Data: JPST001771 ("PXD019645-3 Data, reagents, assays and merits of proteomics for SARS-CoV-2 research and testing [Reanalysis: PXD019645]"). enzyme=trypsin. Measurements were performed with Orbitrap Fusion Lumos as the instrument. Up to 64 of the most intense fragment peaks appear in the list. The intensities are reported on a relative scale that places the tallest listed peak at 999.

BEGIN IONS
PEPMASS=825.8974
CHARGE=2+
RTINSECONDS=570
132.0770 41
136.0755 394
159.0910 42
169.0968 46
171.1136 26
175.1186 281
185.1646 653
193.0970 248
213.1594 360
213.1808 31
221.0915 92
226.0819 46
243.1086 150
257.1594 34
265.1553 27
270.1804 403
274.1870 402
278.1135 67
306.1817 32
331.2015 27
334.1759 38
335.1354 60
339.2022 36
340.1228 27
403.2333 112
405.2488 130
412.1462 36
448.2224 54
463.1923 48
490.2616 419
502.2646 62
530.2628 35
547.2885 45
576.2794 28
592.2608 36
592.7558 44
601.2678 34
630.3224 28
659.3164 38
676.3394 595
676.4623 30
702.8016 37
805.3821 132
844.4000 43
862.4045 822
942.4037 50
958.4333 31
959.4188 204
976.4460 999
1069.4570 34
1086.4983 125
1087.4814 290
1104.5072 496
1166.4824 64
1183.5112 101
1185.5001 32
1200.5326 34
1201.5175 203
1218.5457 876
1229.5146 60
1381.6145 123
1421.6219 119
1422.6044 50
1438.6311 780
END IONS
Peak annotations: 175.12 = y(1) | 274.19 = y(2) | 403.23 = y(3) | 490.26 = y(4) | 676.34 = y(5) | 805.38 = y(6) | 862.40 = y(7) | 976.45 = y(8) | 1104.51 = y(9) | 1218.55 = y(10) | 1381.61 = y(11) | 1438.63 = y(12) | 213.16 = b(2) | 270.18 = b(3) | 547.29 = b(5) | 257.16 = y(2)-NH3 | 659.32 = y(5)-NH3 | 844.40 = y(7)-H2O | 959.42 = y(8)-NH3 | 1086.50 = y(9)-H2O | 1087.48 = y(9)-NH3 | 1200.53 = y(10)-H2O | 1201.52 = y(10)-NH3 | 601.27 = y(10)-NH3++ | 530.26 = b(5)-NH3 | 958.43 = b(9)-NH3 | 185.16 = a(2) | 171.11 = int. LG | 193.10 = int. GY-CO | 221.09 = int. GY | 243.11 = int. NQ | 278.11 = int. YN | 334.18 = int. LGY | 335.14 = int. GYN | 463.19 = int. GYNQ | 136.08 = imm Y | 159.09 = imm W
Candidate: VLGYNQNGEWSEVR
Reliability: 0.99
Alternatives: none found
PTMs: none | Elemental formula: C72H107N21O24 | Theoretical neutral mass: 1649.7798 Da | Precursor mass error: +0.3 ppm | Explained intensity: 88% | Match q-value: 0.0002 | Observed mass: 1649.780 Da | Residues the ladder does not order: V1-L2